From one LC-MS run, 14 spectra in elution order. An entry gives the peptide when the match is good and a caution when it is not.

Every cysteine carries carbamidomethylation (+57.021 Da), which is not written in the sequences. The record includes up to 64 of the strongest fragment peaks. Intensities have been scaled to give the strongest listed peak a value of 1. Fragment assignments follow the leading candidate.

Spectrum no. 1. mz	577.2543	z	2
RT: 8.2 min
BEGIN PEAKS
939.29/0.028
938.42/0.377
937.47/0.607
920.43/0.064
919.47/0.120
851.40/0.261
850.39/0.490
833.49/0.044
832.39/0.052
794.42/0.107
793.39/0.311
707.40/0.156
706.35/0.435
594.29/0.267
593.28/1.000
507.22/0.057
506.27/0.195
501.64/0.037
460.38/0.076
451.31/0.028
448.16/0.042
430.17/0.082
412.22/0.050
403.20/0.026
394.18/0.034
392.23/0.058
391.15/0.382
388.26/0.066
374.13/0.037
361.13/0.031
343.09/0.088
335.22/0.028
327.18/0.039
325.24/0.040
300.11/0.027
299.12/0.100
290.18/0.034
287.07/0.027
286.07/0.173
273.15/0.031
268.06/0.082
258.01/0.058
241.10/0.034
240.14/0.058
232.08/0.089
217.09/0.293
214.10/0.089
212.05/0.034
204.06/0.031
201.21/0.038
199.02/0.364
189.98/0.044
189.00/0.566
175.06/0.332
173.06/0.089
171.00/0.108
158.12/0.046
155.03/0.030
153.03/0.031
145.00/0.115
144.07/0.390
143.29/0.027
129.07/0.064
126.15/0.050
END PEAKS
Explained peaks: 175.06 y1, 290.18 y2, 391.15 y3, 506.27 y4, 593.28 y5, 706.35 y6, 793.39 y7, 850.39 y8, 937.47 y9, 217.09 b2, 361.13 b4, 448.16 b5, 158.12 y1-NH3, 273.15 y2-NH3, 374.13 y3-NH3, 832.39 y8-H2O, 919.47 y9-H2O, 199.02 b2-H2O, 286.07 b3-H2O, 343.09 b4-H2O, 430.17 b5-H2O, 189.00 a2, 392.23 y3+i, 507.22 y4+i, 594.29 y5+i, 707.40 y6+i, 794.42 y7+i, 851.40 y8+i, 938.42 y9+i
First choice: DTSGSISN[Deamidated]TDR
Conf.: 0.99
Calculated mass: 1152.4895 Da
Mass error: +4.0 ppm

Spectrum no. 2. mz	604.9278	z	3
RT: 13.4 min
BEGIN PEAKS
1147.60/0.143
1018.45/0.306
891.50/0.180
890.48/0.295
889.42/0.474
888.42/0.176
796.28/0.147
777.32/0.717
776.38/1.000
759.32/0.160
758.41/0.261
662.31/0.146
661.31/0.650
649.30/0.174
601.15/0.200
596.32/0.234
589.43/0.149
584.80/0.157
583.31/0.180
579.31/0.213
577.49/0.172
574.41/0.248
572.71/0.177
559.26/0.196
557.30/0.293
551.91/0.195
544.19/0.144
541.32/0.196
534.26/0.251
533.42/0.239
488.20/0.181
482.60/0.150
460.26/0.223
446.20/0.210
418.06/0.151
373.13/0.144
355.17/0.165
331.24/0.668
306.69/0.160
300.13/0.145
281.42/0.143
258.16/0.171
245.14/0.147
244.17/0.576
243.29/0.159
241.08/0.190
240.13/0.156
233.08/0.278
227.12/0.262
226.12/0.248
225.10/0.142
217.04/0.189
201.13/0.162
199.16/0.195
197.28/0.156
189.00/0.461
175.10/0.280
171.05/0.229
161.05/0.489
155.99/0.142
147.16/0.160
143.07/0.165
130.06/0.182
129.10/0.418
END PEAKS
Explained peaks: 147.16 y1, 244.17 y2, 331.24 y3, 446.20 y4, 661.31 y6, 776.38 y7, 889.42 y8, 1018.45 y9, 1147.60 y10, 189.00 b2, 579.31 b6, 129.10 y1-H2O, 226.12 y2-H2O, 227.12 y2-NH3, 557.30 y5-NH3, 171.05 b2-H2O, 258.16 b3-H2O, 460.26 b5-H2O, 161.05 a2, 574.41 y10(2+) or y5, 662.31 y6+i, 890.48 y8+i
First choice: STSSDTSEELN[Deamidated]SQDSPK
Conf.: 0.95
Calculated mass: 1811.7545 Da
Mass error: +3.9 ppm

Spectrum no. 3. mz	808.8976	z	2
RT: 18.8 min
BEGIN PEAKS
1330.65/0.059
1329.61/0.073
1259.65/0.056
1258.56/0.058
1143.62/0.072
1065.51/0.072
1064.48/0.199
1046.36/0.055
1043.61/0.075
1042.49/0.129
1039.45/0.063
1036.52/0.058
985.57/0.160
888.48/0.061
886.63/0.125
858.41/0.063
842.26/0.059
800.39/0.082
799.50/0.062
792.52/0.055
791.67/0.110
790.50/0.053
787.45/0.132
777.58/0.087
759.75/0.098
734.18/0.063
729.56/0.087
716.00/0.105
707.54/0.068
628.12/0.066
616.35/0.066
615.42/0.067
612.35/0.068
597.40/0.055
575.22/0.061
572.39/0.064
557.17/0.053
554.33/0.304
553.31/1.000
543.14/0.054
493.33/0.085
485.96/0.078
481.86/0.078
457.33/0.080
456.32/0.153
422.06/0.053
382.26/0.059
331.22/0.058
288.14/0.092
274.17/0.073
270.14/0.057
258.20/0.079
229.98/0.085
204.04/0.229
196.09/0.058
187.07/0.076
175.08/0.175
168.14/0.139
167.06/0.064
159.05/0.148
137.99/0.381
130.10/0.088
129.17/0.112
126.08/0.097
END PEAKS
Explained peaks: 175.08 y1, 456.32 y4, 553.31 y5, 787.45 y7, 888.48 y8, 985.57 y9, 493.33 y9(2+), 1042.49 y10, 1329.61 y13, 716.00 y14(2+), 288.14 b2, 575.22 b5, 1064.48 b10, 270.14 b2-H2O, 557.17 b5-H2O, 331.22 a3, 1036.52 a10, 554.33 y5+i, 1043.61 y10+i, 1065.51 b10+i, 1330.65 y13+i
First choice: WTAN[Deamidated]TGPTPHPPPSR
Conf.: 0.98
Calculated mass: 1615.7743 Da
Mass error: +3.9 ppm

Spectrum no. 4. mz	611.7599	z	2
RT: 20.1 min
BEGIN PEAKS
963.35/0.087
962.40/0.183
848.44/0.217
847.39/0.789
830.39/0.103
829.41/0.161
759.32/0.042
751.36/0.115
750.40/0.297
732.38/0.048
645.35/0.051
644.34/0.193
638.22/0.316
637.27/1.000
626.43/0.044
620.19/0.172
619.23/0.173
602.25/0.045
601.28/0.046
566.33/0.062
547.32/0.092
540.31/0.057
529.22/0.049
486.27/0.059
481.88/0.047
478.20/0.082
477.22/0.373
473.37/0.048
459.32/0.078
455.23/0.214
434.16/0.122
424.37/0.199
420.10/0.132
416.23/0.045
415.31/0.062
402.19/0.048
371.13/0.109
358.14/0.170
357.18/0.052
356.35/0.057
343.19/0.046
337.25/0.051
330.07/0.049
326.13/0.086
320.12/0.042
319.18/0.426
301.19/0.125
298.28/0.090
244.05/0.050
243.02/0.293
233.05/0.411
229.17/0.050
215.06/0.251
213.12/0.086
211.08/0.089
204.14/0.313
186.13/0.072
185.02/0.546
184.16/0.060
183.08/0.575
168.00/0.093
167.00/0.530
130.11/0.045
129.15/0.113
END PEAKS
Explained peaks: 204.14 y2, 319.18 y3, 420.10 y4, 477.22 y5, 637.27 y6, 750.40 y7, 847.39 y8, 424.37 y8(2+), 962.40 y9, 481.88 y9(2+), 547.32 y10(2+), 129.15 y1-H2O, 301.19 y3-H2O, 402.19 y4-H2O, 459.32 y5-H2O, 619.23 y6-H2O, 732.38 y7-H2O, 829.41 y8-H2O, 243.02 b2-H2O, 358.14 b3-H2O, 455.23 b4-H2O, 233.05 a2, 478.20 y5+i, 638.22 y6+i, 751.36 y7+i, 848.44 y8+i, 963.35 y9+i
First choice: Q[Deamidated]MDPICGTN[Deamidated]GK
Conf.: 0.99
Calculated mass: 1221.5006 Da
Mass error: +3.8 ppm
Protein match: Seminal plasma acrosin inhibitor A1 (P00999)
Species: Sus scrofa

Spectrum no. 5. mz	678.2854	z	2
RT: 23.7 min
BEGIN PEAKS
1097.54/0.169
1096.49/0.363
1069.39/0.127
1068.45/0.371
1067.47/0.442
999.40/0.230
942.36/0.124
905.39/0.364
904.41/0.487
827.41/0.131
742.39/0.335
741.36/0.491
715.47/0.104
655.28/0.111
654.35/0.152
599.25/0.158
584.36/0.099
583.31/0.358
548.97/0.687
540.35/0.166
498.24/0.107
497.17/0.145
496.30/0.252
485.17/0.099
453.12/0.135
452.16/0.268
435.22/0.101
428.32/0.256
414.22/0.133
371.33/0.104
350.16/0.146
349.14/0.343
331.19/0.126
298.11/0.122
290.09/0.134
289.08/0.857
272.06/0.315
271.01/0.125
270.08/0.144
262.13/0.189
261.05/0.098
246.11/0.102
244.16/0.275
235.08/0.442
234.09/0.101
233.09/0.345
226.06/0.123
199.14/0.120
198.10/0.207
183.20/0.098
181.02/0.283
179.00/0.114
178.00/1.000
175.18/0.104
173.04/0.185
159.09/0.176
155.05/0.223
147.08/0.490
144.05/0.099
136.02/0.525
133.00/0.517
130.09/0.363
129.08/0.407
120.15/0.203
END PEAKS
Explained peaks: 147.08 y1, 262.13 y2, 349.14 y3, 496.30 y4, 583.31 y5, 654.35 y6, 741.36 y7, 371.33 y7(2+), 904.41 y8, 1067.47 y9, 289.08 b2, 452.16 b3, 129.08 y1-H2O, 244.16 y2-H2O, 331.19 y3-H2O, 272.06 b2-NH3, 435.22 b3-NH3, 133.00 a1, 261.05 a2, 120.15 imm. F, 136.02 imm. Y, 584.36 y5+i, 1068.45 y9+i
First choice: CQYYSASFSN[Deamidated]K
Conf.: 0.99
Calculated mass: 1354.5500 Da
Mass error: +4.6 ppm

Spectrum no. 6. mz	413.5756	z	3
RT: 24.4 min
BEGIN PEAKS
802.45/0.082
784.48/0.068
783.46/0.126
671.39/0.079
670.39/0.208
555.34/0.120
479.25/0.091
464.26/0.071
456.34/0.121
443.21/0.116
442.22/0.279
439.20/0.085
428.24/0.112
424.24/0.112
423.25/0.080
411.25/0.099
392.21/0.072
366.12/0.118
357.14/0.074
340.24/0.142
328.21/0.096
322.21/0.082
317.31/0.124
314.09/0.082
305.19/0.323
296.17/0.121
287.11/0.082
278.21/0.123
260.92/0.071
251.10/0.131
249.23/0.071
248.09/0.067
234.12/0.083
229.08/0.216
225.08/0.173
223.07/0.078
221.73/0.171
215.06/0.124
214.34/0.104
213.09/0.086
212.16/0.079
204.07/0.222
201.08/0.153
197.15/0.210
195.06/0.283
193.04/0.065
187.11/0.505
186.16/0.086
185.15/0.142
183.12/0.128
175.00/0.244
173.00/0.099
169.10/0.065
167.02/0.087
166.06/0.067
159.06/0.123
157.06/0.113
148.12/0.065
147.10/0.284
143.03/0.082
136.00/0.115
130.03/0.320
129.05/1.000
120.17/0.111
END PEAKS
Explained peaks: 147.10 y1, 248.09 y2, 305.19 y3, 442.22 y4, 221.73 y4(2+), 555.34 y5, 278.21 y5(2+), 670.39 y6, 783.46 y7, 392.21 y7(2+), 357.14 b3, 456.34 b4, 129.05 y1-H2O, 424.24 y4-H2O, 340.24 b3-NH3, 443.21 y4+i, 671.39 y6+i, 784.48 y7+i
First choice: KLDVIN[Deamidated]LHGTK
Conf.: 0.99
Calculated mass: 1237.7030 Da
Mass error: +1.6 ppm

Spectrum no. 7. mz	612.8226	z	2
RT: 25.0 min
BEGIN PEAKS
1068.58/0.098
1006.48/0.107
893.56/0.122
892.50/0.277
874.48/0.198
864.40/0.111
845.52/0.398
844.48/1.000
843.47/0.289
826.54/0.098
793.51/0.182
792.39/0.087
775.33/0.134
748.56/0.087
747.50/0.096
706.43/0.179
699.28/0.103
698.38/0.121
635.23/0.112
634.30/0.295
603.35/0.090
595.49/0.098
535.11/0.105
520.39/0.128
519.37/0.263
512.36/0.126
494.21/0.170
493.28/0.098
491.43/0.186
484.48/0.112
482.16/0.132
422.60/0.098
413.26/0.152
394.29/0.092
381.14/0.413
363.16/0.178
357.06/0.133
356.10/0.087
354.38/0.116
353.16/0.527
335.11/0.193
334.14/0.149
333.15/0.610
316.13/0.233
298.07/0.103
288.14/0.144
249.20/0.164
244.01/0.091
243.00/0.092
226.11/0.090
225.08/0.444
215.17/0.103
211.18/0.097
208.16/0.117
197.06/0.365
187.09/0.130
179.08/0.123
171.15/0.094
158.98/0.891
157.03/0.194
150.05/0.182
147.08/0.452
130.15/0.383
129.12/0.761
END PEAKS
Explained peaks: 147.08 y1, 333.15 y2, 519.37 y4, 634.30 y5, 747.50 y6, 844.48 y7, 491.43 y8(2+), 1068.58 y9, 157.03 b2, 381.14 b4, 706.43 b7, 793.51 b8, 892.50 b9, 316.13 y2-NH3, 363.16 b4-H2O, 775.33 b8-H2O, 874.48 b9-H2O, 129.12 a2, 353.16 a4, 158.98 imm. W, 635.23 y5+i, 845.52 y7+i, 893.56 b9+i
First choice: GVSHPLN[Deamidated]SVWK
Conf.: 0.98
Calculated mass: 1223.6299 Da
Mass error: +0.6 ppm

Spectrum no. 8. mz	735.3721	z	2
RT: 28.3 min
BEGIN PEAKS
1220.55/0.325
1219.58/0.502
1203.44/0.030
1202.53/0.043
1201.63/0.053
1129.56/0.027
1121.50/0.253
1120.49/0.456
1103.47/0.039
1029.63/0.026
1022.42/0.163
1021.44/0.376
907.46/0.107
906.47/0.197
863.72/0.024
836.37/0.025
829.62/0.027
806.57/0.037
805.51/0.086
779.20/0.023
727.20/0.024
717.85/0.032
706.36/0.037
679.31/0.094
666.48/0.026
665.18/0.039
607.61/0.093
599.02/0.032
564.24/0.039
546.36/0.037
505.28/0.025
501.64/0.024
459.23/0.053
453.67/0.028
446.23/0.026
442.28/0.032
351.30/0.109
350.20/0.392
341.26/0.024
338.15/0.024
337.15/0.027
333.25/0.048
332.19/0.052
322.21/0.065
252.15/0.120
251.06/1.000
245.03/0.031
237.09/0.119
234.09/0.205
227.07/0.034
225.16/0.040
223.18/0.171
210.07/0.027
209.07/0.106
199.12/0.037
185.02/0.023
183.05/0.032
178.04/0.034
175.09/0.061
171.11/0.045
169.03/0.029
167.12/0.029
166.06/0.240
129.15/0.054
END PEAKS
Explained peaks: 175.09 y1, 459.23 y3, 706.36 y5, 805.51 y6, 1021.44 y8, 1120.49 y9, 1219.58 y10, 679.31 y11(2+), 251.06 b2, 350.20 b3, 564.24 b5, 442.28 y3-NH3, 1103.47 y9-NH3, 1201.63 y10-H2O, 234.09 b2-NH3, 332.19 b3-H2O, 223.18 a2, 906.47 y7 or b8-H2O, 351.30 b3+i, 806.57 y6+i, 1022.42 y8+i, 1121.50 y9+i, 1220.55 y10+i
First choice: LHVVN[Deamidated]TVCSHFR
Conf.: 0.99
Calculated mass: 1468.7245 Da
Mass error: +3.5 ppm
Protein match: Chloride intracellular channel protein 3 (CLIC3, A0A287A988)
Species: Sus scrofa

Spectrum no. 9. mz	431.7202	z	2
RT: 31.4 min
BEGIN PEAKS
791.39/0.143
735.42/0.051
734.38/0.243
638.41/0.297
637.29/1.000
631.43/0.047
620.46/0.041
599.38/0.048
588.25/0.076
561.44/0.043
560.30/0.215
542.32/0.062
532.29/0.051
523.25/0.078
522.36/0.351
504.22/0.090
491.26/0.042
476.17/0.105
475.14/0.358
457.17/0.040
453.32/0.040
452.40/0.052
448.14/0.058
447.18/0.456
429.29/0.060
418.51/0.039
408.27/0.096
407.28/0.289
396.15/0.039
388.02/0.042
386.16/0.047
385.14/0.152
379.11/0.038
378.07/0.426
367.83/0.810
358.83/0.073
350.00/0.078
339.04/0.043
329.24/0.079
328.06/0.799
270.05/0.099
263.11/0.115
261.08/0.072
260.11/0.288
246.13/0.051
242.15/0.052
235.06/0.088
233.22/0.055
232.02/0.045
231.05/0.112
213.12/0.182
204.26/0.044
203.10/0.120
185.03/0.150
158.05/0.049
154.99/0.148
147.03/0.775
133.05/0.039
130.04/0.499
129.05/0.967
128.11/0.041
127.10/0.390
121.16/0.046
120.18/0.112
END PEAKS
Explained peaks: 147.03 y1, 260.11 y2, 407.28 y3, 522.36 y4, 637.29 y5, 734.38 y6, 367.83 y6(2+), 791.39 y7, 396.15 y7(2+), 129.05 b2, 242.15 y2-H2O, 120.18 imm. F, 408.27 y3+i, 523.25 y4+i, 638.41 y5+i, 735.42 y6+i
First choice: AGPDN[Deamidated]FLK
Conf.: 0.98
Calculated mass: 861.4232 Da
Mass error: +3.0 ppm

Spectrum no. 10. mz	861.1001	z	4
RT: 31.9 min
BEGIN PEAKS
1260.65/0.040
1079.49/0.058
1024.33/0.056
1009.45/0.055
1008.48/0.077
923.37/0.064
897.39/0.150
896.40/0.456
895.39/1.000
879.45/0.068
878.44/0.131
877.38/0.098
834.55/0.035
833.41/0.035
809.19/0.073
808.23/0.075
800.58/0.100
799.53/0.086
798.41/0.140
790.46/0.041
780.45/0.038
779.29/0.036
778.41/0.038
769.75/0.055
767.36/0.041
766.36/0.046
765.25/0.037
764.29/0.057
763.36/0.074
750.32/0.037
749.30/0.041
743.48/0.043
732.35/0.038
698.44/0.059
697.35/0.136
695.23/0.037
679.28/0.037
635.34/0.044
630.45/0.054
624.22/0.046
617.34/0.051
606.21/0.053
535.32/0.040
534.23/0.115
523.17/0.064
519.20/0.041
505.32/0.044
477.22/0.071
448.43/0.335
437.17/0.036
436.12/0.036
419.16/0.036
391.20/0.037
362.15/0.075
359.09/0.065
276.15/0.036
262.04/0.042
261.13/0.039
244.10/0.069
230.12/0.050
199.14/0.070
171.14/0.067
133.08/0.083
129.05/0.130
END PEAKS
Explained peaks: 261.13 y2, 362.15 y3, 477.22 y4, 697.35 y6, 798.41 y7, 895.39 y8, 448.43 y8(2+), 1008.48 y9, 1079.49 y10, 230.12 b2, 763.36 b6, 923.37 b7, 1024.33 b8, 778.41 b13(2+), 129.05 y1-H2O, 679.28 y6-H2O, 877.38 y8-H2O, 606.21 a5, 878.44 b15(2+) or y16-H2O(2+), 698.44 y6+i, 799.53 y7+i, 896.40 y8+i, 1009.45 y9+i
First choice: TKDCEECTCGQN[Deamidated]AISCCN[Deamidated]TAAIPTGYDTNK
Conf.: 0.75
Alternative assignments: TKDCEECTCGQ[Deamidated]NAISCCN[Deamidated]TAAIPTGYDTNK, probability 0.15; TKDCEECTCGQ[Deamidated]N[Deamidated]AISCCNTAAIPTGYDTNK, probability 0.05
Same sequence; the site is what is uncertain.
Protein match: Beta-microseminoprotein (MSMB, O02826)
Species: Sus scrofa

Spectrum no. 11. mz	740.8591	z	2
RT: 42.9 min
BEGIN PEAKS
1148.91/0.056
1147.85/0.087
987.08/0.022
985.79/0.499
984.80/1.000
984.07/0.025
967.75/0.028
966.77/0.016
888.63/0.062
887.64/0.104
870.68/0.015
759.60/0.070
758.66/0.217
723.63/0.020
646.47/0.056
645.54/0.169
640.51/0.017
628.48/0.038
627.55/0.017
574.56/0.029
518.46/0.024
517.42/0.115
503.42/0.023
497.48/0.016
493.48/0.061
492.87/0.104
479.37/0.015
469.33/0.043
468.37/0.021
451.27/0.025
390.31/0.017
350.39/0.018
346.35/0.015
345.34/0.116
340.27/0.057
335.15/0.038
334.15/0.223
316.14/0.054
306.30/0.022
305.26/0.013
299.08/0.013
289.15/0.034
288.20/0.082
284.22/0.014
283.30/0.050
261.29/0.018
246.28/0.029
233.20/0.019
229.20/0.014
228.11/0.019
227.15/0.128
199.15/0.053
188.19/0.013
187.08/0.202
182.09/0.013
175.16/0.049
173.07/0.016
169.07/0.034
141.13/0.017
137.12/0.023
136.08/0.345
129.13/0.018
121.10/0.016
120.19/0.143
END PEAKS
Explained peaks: 175.16 y1, 246.28 y2, 345.34 y3, 517.42 y5, 645.54 y6, 758.66 y7, 887.64 y8, 984.80 y9, 492.87 y9(2+), 1147.85 y10, 574.56 y10(2+), 187.08 b2, 334.15 b3, 628.48 y6-NH3, 967.75 y9-NH3, 169.07 b2-H2O, 316.14 b3-H2O, 306.30 a3, 469.33 a4, 120.19 imm. F, 136.08 imm. Y, 518.46 y5+i, 646.47 y6+i, 759.60 y7+i, 888.63 y8+i, 985.79 y9+i, 1148.91 y10+i
First choice: EGFYPEIQGN[Deamidated]VAR
Conf.: 0.95
Calculated mass: 1479.6994 Da
Mass error: +2.9 ppm

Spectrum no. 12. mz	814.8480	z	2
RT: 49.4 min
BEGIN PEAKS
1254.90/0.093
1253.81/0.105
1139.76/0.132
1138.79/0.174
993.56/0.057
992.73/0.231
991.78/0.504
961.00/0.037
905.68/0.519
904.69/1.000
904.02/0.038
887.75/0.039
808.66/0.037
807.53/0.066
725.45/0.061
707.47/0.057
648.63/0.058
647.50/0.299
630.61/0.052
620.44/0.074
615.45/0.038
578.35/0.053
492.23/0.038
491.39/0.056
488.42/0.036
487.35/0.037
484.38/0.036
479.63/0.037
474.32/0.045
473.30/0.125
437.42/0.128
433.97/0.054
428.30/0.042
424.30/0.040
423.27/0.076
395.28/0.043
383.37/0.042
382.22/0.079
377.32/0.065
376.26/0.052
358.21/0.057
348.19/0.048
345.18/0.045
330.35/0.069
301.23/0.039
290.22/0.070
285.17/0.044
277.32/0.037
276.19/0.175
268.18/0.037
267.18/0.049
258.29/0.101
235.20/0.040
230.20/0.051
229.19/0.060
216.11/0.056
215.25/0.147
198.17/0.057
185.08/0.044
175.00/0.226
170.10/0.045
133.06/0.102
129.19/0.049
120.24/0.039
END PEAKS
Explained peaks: 175.00 y1, 290.22 y2, 437.42 y3, 647.50 y5, 807.53 y6, 904.69 y7, 991.78 y8, 1138.79 y9, 1253.81 y10, 376.26 b4, 491.39 b5, 725.45 b7, 630.61 y5-NH3, 198.17 b3-H2O, 358.21 b4-H2O, 473.30 b5-H2O, 620.44 b6-H2O, 348.19 a4, 120.24 imm. F, 648.63 y5+i, 808.66 y6+i, 905.68 y7+i, 992.73 y8+i, 1139.76 y9+i, 1254.90 y10+i
First choice: GGTCN[Deamidated]FSPCPLFN[Deamidated]R
Conf.: 0.98
Calculated mass: 1627.6759 Da
Mass error: +3.4 ppm
Protein match: Beta-defensin 1 (DEFB1, Q6R953)
Species: Sus scrofa

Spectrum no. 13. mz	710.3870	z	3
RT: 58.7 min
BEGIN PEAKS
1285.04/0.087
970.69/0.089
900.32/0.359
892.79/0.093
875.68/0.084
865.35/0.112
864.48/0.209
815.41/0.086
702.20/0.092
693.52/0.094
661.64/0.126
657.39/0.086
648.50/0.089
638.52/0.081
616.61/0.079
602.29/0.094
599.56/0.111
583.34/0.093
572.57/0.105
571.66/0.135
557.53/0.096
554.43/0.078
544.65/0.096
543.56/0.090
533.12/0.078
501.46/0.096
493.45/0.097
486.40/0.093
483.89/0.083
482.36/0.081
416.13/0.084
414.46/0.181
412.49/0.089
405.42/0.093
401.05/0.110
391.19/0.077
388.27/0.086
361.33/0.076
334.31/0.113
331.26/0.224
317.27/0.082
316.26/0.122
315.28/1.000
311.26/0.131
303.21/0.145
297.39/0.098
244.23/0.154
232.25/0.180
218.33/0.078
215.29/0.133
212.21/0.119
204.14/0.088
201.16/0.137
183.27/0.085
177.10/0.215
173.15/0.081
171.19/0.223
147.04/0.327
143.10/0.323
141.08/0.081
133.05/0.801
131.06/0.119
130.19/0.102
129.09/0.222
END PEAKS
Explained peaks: 147.04 y1, 218.33 y2, 315.28 y3, 414.46 y4, 543.56 y16(3+), 864.48 y17(2+), 171.19 b2, 331.26 b3, 602.29 b6, 129.09 y1-H2O, 201.16 y2-NH3, 554.43 y6-H2O, 143.10 a2, 303.21 a3, 501.46 y5 or b5
First choice: VACAVTLEGLKDDALASVPAK with an M+1 precursor
Conf.: 0.99
Calculated mass: 2127.1246 Da

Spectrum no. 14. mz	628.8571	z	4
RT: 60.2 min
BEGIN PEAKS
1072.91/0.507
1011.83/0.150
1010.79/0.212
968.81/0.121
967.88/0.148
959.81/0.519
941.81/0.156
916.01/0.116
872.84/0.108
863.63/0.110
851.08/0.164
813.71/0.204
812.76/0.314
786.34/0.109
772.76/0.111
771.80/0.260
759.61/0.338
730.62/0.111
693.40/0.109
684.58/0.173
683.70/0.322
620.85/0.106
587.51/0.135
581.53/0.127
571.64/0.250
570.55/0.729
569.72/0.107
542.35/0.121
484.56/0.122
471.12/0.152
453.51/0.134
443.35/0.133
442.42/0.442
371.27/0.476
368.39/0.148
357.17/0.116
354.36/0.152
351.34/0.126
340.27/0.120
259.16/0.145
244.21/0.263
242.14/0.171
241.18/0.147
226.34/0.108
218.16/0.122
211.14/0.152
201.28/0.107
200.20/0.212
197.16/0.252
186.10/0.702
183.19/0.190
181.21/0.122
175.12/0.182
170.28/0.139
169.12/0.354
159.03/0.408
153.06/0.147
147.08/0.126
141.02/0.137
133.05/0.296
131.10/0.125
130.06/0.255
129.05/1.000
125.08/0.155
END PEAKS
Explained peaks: 175.12 y1, 371.27 y3, 186.10 y3(2+), 442.42 y4, 570.55 y5, 683.70 y6, 812.76 y7, 941.81 y8, 967.88 y16(2+), 1072.91 y18(2+), 771.80 y20(3+), 200.20 b2, 368.39 b4, 693.40 b13(2+), 786.34 b14(2+), 183.19 b2-NH3, 351.34 b4-NH3, 354.36 b7(2+) or y3-NH3, 159.03 imm. W, 443.35 y4+i, 571.64 y5+i, 684.58 y6+i, 813.71 y7+i
First choice: AKPAPLEIKPLPEWEELQAPVR with an M+1 precursor
Conf.: 0.99
Calculated mass: 2510.3897 Da

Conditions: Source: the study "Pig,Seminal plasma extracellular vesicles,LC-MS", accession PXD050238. Species sampled: Sus scrofa domesticus. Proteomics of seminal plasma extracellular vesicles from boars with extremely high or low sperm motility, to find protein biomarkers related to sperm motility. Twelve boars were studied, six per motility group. Extracellular vesicles isolated from seminal plasma by differential ultracentrifugation and 0.22 µm filtration; lysed in 8 M urea, reduced, alkylated, trypsin-digested by FASP; C18 nano-LC with 12-step separation on Orbitrap Fusion, data-dependent MS/MS. Conditions of this sample: strain: Yorkshire; material: seminal plasma extracellular vesicles; extract: ultracentrifugation-isolated vesicles, urea lysis, FASP trypsin digest. Enzymatic digestion was performed using trypsin. Spectra were recorded on Orbitrap Fusion using HCD fragmentation. Fragment masses are of low resolution, good to about 0.5 m/z.